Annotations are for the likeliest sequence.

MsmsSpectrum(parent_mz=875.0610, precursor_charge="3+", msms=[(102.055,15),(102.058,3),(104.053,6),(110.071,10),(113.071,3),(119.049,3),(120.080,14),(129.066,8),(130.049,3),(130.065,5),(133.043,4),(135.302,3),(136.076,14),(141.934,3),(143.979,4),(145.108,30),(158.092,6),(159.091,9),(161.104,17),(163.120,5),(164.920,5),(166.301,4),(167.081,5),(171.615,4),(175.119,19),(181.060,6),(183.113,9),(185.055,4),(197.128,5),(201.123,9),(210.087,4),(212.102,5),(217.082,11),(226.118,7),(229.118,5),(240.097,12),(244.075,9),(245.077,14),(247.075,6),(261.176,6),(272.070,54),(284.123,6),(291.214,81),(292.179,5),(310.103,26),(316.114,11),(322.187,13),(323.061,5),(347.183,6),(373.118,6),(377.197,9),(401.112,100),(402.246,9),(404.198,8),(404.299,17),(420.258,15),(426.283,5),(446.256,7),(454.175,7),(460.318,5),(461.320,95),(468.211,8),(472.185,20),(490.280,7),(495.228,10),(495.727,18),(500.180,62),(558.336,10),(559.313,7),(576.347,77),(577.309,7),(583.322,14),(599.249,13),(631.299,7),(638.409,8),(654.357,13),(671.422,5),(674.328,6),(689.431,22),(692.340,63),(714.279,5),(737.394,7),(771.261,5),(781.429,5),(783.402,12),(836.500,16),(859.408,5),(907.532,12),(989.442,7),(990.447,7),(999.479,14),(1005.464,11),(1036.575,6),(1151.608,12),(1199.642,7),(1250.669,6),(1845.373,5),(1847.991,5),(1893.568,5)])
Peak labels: 291.21 [y1], 420.26 [y2], 583.32 [y3], 654.36 [y4], 783.40 [y5], 999.48 [y7], 377.20 [b2], 490.28 [b3], 577.31 [b4], 692.34 [b5], 1005.46 [b8], 402.25 [y2-H2O], 674.33 [b5-H2O], 102.06 [Imm-E], 104.05 [Imm-M], 136.08 [Imm-Y], 145.11 [intact tag]
Proposed peptide: (+144.10)-MTLSDPSEMDELMSEEAYEK(+144.10)
Match probability: 0.99
PTMs: an iTRAQ 4-plex tag on the N-terminus and an iTRAQ 4-plex tag on K20
Elemental formula: C104[13C]6H175N23[15N]2O42S3
Mass error: -0.7 ppm
Bond coverage: 11 of 19
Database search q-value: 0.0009
Taxon: Mus musculus
Observed mass: 2622.161 Da
Order not fixed by the main ion series: M1-T2, P6-E8, M9-M13, S14-E15

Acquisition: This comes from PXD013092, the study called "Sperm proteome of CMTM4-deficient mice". Organism(s): Mus musculus. Conditions of this sample: material: sperm; itraq mix: Cmtm4 knockout and wild type. Protease for the digest: trypsin. Acquired on Q Exactive.